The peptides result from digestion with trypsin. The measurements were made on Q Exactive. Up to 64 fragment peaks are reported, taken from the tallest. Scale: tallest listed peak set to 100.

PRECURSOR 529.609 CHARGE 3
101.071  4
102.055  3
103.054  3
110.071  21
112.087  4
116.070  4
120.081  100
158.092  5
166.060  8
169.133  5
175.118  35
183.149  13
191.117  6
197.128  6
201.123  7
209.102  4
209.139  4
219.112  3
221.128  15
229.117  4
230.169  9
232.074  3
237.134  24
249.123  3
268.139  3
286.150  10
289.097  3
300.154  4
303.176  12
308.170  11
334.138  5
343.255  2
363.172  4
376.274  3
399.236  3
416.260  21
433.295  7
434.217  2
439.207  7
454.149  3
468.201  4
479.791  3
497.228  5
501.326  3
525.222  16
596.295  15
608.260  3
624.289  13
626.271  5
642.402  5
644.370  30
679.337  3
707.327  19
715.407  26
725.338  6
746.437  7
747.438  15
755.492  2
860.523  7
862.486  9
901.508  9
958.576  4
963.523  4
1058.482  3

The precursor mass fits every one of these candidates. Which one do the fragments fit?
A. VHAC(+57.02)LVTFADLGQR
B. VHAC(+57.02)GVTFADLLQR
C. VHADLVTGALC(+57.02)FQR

Answer B: VHAC(+57.02)GVTFADLLQR. b and y ion matches: 5 for A, 13 for B and 4 for C.

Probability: 99%
Identified fragments: y1 175.12, y2 303.18, y3 416.26, y5 644.37, y6 715.41, y8 963.52, b2 237.13, b3 308.17, b4 468.20, b5 525.22, b6 624.29, b7 725.34, b7(2+) 363.17, y1-17 158.09, y2-17 286.15, y3-17 399.24, b7-18 707.33, a2 209.14, a5 497.23, a6 596.30, internal FA-28 191.12, internal VT 201.12, internal HA 209.10, internal FA 219.11, internal TF-28 221.13, internal DL 229.12, internal AC(+57.02) 232.07, internal TF 249.12, internal AC(+57.02)G 289.10, internal ADL 300.15, internal FAD 334.14, imm. Q 101.07, imm. H 110.07, imm. R-17 112.09, imm. F 120.08